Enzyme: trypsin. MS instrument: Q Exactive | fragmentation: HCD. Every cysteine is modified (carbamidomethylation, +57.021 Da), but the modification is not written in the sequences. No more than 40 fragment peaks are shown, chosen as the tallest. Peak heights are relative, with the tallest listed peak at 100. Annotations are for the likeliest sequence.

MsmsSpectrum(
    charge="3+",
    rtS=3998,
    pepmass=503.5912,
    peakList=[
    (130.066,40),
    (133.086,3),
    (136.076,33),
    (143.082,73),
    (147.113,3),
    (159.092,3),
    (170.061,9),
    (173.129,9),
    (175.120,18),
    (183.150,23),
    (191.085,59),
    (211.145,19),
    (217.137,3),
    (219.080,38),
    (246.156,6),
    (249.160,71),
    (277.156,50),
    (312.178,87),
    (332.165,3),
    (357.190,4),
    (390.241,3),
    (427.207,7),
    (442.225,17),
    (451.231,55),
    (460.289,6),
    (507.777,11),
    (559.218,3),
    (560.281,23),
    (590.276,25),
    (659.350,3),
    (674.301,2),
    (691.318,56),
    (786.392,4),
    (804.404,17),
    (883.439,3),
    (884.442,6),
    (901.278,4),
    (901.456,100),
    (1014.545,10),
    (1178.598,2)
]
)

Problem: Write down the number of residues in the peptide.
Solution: Number of residues: 12.

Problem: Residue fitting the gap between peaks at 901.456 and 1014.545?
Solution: Spacing 113.089 -> leucine or isoleucine (L/I), residue mass 113.084.

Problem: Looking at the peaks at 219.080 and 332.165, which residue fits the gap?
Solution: The spacing comes out at 113.085. That corresponds to leucine or isoleucine (L/I), residue mass 113.084.

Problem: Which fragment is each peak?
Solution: 175.120: y1 +R | 312.178: y2 +H | 427.207: y3 +D | 590.276: y4 +Y | 691.318: y5 +T | 804.404: y6 +L | 901.456: y7 +P | 451.231: y7(2+) | 1014.545: y8 +L | 507.777: y8(2+) | 219.080: b2 +SM | 332.165: b3 +I | 674.301: y5-17 | 786.392: y6-18 | 883.439: y7-18 | 442.225: y7-18(2+) | 191.085: a2 | 183.150: int LP-28 | 211.145: int LP | 249.160: int IY-28 | 277.156: int IY | 390.241: int IYL | 136.076: imm(Y)

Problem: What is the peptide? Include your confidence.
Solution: SMIYLPLTYDHR
Estimated probability: 99%

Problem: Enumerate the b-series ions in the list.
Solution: b2 and b3.